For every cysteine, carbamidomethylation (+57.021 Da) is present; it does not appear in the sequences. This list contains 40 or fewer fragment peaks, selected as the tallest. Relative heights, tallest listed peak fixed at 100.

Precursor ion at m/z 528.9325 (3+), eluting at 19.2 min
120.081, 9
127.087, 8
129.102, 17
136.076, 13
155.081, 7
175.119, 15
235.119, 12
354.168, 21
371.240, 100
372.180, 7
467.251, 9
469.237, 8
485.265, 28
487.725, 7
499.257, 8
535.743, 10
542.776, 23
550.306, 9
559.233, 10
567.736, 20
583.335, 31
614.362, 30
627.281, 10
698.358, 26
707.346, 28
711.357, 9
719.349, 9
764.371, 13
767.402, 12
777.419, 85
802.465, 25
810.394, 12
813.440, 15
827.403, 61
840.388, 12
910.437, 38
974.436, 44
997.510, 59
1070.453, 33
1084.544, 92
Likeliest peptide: GPQAFSGYYKDPVR [almost certain]
Molecular formula: C73H105N19O21 | Monoisotopic mass: 1583.7732 Da | Error: +1.5 ppm | Matched intensity: 50% | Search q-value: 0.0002 | Protein match: Long-chain-fatty-acid--CoA ligase (PPAR00522_LOCUS1212, A0A7S0UJY6) | Order taken from the database: G1-P2, Q3-F5, G7-Y8, K10-D11, P12-V13
Explained peaks: 175.12 = y1; 371.24 = y3; 614.36 = y5; 777.42 = y6; 997.51 = y8; 499.26 = y8^2; 1084.54 = y9; 542.78 = y9^2; 155.08 = b2; 469.24 = y4-NH3; 707.35 = y12-NH3^2; 627.28 = b7-H2O; 127.09 = a2; 120.08 = imm(F); 136.08 = imm(Y)
Another precursor seems to contribute: GVIALCM[+15.9949]EDGTLHR, 3+, precursor 529.93. Ions: 583.34 = y5; 698.36 = y6; 827.40 = y7; 974.44 = y8

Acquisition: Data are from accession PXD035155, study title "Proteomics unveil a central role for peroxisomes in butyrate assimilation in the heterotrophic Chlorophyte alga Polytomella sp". The specimen is from Polytomella sp. SAG 198.80. Sample conditions: strain: SAG 198.80; material: cells; medium: HBP medium with butyrate (1 gC/L); time: exponential growth phase. Enzyme: trypsin. Mass spectrometer used: Q Exactive HF.